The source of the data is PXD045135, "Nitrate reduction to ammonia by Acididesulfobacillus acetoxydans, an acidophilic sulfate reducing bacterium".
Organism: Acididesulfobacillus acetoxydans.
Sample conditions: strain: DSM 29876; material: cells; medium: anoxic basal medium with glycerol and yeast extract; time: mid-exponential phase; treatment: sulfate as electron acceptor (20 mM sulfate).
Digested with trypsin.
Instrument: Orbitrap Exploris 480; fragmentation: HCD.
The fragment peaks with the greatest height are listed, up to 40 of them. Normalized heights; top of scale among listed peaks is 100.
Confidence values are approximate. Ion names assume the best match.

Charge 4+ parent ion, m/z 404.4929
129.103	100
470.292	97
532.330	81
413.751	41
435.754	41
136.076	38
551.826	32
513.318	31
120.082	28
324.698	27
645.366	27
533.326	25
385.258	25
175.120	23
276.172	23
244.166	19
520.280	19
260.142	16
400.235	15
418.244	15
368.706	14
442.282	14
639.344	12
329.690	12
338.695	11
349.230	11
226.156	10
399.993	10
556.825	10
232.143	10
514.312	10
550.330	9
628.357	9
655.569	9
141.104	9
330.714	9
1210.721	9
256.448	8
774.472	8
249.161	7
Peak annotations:
m/z 175.120: y1
m/z 232.143: y2
m/z 442.282: y4
m/z 349.230: y6^2
m/z 413.751: y7^2
m/z 276.172: y7^3
m/z 470.292: y8^2
m/z 551.826: y9^2
m/z 513.318: b4
m/z 338.695: b5^2
m/z 329.690: b5-18^2
m/z 399.993: prec-18^4
m/z 400.235: prec-17^4
m/z 520.280: DKYL internal
m/z 136.076: immonium Y
Possible identities:
* LRDKYLERVPLGR - very strong
Intensity explained: 42% | Organism: Acididesulfobacillus acetoxydans | Precursor neutral mass: 1613.942 Da | Residues whose order the peaks leave open: L1-K4, R8-V9, P10-L11